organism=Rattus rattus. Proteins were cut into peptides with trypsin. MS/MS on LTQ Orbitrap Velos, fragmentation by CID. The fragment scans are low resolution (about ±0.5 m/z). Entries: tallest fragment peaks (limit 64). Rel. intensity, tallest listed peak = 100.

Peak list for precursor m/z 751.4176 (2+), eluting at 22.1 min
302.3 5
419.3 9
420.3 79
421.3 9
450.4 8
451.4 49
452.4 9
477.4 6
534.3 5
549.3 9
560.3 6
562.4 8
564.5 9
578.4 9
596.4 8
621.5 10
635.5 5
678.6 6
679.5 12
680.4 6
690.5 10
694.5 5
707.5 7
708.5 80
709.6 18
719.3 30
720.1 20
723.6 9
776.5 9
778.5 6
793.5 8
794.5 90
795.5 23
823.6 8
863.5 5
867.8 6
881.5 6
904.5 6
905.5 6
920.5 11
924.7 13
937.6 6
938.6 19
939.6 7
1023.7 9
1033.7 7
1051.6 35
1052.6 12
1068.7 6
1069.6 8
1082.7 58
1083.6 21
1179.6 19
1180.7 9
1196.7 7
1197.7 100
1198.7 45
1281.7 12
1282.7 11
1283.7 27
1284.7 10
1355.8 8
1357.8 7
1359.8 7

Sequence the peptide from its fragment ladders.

Precursor neutral mass is 1500.821 Da (m/z 751.4176, charge state 2+).

With water plus a proton (19.018) as the starting point, the y ladder from the C-terminus reads:
y1 451.4: +432.4 = K(+304.21)
y2 564.5: +113.1 = L/I
y3 621.5: +57.0 = G
y4 708.5: +87.0 = S
y5 823.6: +115.1 = D
y6 924.7: +101.1 = T
y8 1082.7: +158.0 = a gap that may be A + S, or G + T (this step gives no order)
Delta mass, final y ion to intact peptide (MH+): 419.1 = D with the terminal +304.21

Start at 1.007 (a proton) and follow the b series from the N-terminus:
b1 420.3: +419.3 = D with the terminal +304.21
b2 477.4: +57.1 = G
b3 578.4: +101.0 = T
b4 679.5: +101.1 = T
b5 794.5: +115.0 = D
b6 881.5: +87.0 = S
b7 938.6: +57.1 = G
b8 1051.6: +113.0 = L/I
What remains between the final b ion and the whole peptide (MH+, less water)? 432.2 = K(+304.21)

Peptide: (+304.21)-DGTTDSGIK(+304.21) | calculated mass: 1500.825 Da. These steps cannot tell L from I.

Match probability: 99%
What each peak is: {"794.5": "b5", "708.5": "y4", "420.3": "b1", "1082.7": "y8", "451.4": "y1", "1051.6": "b8", "795.5": "b5 isotope", "1083.6": "y8 isotope", "938.6": "b7", "709.6": "y4 isotope", "924.7": "y6", "679.5": "b4", "1052.6": "b8 isotope", "920.5": "b7-H2O", "690.5": "y4-H2O", "621.5": "y3", "564.5": "y2", "421.3": "b1 isotope", "452.4": "y1 isotope", "578.4": "b3", "776.5": "b5-H2O", "823.6": "y5", "939.6": "b7 isotope", "1033.7": "b8-H2O", "477.4": "b2", "680.4": "b4 isotope", "560.3": "b3-H2O", "881.5": "b6", "863.5": "b6-H2O"}